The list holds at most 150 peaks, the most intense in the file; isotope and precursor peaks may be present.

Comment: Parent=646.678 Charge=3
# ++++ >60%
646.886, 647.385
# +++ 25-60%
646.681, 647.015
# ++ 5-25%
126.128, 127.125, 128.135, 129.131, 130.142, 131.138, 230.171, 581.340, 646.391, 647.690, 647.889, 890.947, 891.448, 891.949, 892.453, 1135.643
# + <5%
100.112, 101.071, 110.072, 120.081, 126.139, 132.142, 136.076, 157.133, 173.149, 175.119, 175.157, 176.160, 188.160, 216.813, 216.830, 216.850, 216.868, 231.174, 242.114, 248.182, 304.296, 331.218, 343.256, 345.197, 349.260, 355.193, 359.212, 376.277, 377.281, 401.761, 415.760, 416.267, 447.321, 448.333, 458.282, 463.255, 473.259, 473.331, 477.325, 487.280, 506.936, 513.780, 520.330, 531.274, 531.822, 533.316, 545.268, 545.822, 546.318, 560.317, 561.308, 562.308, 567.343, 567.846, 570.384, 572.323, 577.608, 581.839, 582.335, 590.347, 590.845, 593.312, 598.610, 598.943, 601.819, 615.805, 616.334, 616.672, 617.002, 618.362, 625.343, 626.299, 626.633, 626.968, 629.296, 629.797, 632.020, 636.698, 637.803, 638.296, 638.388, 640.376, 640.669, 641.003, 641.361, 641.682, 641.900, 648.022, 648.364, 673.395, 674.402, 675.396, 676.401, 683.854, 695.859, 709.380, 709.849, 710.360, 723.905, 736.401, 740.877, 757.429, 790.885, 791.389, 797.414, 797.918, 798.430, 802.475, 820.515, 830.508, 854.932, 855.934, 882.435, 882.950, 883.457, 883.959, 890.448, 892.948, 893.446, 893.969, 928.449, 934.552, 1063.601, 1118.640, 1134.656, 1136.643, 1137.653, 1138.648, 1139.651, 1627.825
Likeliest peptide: unknown
Measured neutral mass: 1937.012 Da

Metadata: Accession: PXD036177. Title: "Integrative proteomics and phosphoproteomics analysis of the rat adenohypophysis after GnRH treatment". Source organism: Rattus norvegicus. The sample: material: adenohypophysis; multiplexed conditions: negative control and GnRH (gonadorelin) treated. Proteins were digested with trypsin. Fragmentation by HCD; spectra measured on Q Exactive HF.